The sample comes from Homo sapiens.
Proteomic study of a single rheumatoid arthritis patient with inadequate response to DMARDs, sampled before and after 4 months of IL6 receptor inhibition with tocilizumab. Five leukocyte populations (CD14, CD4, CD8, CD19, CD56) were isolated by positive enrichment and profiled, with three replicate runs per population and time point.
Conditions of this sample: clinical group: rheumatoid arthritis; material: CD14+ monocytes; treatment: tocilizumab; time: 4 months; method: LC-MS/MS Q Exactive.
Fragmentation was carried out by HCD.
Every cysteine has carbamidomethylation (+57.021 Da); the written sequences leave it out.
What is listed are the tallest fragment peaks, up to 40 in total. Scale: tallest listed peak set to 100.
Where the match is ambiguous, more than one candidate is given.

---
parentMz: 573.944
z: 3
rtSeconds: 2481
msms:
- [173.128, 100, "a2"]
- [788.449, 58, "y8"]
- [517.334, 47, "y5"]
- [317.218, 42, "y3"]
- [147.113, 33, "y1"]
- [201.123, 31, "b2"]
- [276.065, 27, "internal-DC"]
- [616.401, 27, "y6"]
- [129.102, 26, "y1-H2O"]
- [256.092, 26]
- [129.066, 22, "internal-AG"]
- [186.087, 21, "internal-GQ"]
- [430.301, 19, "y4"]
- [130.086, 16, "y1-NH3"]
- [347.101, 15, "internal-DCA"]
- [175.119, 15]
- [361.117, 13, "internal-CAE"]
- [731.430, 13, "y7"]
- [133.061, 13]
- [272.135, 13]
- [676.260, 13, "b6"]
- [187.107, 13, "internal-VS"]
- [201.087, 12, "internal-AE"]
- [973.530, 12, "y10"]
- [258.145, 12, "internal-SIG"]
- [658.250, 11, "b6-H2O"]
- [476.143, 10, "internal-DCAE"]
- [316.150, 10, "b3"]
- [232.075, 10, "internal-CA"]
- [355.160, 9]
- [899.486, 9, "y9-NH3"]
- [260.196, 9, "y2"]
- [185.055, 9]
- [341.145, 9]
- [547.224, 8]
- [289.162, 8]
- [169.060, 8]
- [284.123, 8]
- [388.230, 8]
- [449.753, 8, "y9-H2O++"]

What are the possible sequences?
TVDCAEAGQGDVSIGIK
Posterior probability: 99%